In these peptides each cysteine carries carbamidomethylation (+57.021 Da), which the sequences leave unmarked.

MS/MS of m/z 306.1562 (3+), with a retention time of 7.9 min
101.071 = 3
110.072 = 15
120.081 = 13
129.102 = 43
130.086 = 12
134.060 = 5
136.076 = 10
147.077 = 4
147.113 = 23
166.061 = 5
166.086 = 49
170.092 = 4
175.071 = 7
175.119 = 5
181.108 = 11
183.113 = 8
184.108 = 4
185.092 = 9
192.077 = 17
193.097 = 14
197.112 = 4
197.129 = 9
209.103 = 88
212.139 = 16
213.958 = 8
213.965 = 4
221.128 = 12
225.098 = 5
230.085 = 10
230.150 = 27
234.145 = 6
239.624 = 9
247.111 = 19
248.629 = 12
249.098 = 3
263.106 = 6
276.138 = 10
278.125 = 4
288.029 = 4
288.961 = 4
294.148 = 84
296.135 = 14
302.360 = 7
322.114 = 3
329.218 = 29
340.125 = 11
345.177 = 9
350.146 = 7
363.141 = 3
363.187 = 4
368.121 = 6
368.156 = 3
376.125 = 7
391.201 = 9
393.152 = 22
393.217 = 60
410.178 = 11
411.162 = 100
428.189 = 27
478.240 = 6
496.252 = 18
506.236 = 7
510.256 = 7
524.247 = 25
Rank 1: AHSDIVM(+15.99)K, probability 99%
Monoisotopic mass: 915.4484 Da; Precursor error: -1.8 ppm; Matched intensity: 63%; Stretches of unproven order: A1-H2
Ion assignments:
110.072	immonium H
129.102	y1-H2O
130.086	y1-NH3
147.113	y1
181.108	a2
197.112	y3++
209.103	b2
225.098	HS internal
230.150	y2-CH4SO
247.111	VM(+15.99) internal
276.138	y2-H2O
278.125	b3-H2O
294.148	y2
296.135	b3
322.114	HSD-H2O internal
329.218	y3-CH4SO
340.125	HSD internal
393.152	b4-H2O
393.217	y3
411.162	b4
496.252	a5
506.236	b5-H2O
524.247	b5

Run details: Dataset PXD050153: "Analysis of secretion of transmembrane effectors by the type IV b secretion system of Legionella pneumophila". The analysed material came from Legionella pneumophila. Digestion of the proteins employed trypsin. Run on Q Exactive, fragmented with HCD.